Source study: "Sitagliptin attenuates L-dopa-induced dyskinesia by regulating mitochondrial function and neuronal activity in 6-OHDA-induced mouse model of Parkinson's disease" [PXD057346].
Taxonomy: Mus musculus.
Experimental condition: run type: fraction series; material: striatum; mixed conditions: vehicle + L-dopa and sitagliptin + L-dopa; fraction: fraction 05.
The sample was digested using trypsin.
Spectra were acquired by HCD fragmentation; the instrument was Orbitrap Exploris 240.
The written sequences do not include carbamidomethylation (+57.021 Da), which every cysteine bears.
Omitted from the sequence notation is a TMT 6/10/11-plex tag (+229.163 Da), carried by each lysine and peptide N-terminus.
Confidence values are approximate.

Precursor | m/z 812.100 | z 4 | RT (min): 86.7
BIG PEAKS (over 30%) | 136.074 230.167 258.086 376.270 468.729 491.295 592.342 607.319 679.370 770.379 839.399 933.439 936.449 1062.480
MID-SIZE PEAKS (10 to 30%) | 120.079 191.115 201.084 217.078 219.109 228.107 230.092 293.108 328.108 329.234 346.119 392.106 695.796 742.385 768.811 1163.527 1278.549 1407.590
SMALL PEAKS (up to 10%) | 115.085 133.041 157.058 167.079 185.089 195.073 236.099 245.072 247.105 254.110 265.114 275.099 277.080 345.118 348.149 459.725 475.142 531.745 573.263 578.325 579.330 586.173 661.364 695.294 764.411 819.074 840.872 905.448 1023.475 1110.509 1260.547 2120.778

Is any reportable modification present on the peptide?
Yes - oxidation on M10.

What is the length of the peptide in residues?
Length: 23 residues.

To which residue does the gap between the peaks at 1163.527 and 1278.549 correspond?
The residue mass of aspartate (D) is 115.027, which matches the gap of 115.022.

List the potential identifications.
1. VYDYYETDEM[+15.9949]AFAEYSSPCSTDK	firm

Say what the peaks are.
770.38  b4
136.07  immonium Y
679.37  y4
607.32  b3
933.44  b5
1062.48  b6
376.27  y1
936.45  y6
230.17  whole tag
491.30  y2
592.34  y3
839.40  y5
258.09  PC internal
468.73  y6^2
1278.55  b8
230.09  PC-28 internal
120.08  immonium F
1407.59  b9
1163.53  b7
329.23  b1
392.11  DEM[+15.9949] internal
293.11  YE internal
219.11  AF internal
346.12  ETD internal
201.08  AE internal
328.11  ETD-18 internal
217.08  TD internal
191.12  AF-28 internal
742.39  a4
277.08  EM[+15.9949] internal
1110.51  y8
245.07  DE internal
905.45  a5
348.15  FAE internal
1023.48  y7
459.73  y6-18^2
133.04  immonium C(cam)
579.33  a3
185.09  SP internal
275.10  YE-18 internal
345.12  SPC internal
661.36  y4-18
265.11  YE-28 internal
167.08  SP-18 internal
1260.55  b8-18

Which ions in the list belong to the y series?
y1, y2, y3, y4, y5, y6, y7 and y8.